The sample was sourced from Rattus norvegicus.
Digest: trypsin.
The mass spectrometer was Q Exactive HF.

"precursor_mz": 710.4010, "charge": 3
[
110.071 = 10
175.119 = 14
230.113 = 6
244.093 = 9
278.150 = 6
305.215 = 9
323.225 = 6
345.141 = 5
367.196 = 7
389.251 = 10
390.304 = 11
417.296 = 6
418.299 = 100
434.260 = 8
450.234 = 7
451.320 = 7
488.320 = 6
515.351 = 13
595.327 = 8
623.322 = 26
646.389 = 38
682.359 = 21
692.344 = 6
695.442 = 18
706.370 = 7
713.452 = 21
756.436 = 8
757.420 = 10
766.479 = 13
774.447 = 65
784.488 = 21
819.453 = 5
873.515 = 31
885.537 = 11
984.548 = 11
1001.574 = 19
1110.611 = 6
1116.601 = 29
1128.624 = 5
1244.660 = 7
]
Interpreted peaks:
m/z 175.119: y1
m/z 389.251: y3
m/z 488.320: y4
m/z 646.389: y6
m/z 774.447: y7
m/z 873.515: y8
m/z 1001.574: y9
m/z 1116.601: y10
m/z 1244.660: y11
m/z 418.299: b1
m/z 515.351: b2
m/z 713.452: b4
m/z 784.488: b5
m/z 885.537: b6
m/z 1128.624: b8
m/z 756.436: y7-H2O
m/z 757.420: y7-NH3
m/z 984.548: y9-NH3
m/z 695.442: b4-H2O
m/z 766.479: b5-H2O
m/z 1110.611: b8-H2O
m/z 390.304: a1
m/z 230.113: int(TQ)
m/z 244.093: int(QD)
m/z 345.141: int(TQD)
m/z 367.196: int(PPTA)
m/z 305.215: intact tag
Possible identities:
1. [TMTpro]-LPPTATQDQVQGTVTIR (prob. 99%)
Modifications: a TMTpro tag on the N-terminus
Backbone bonds with an ion: 13 of 16
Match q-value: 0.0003
From protein: Immunoglobulin superfamily member 11 (Igsf11, Q5U2P2)
Residues: 187-203
Taxon: Rattus norvegicus
Order not shown by the fragments: P3-T4, G12-T13, T15-I16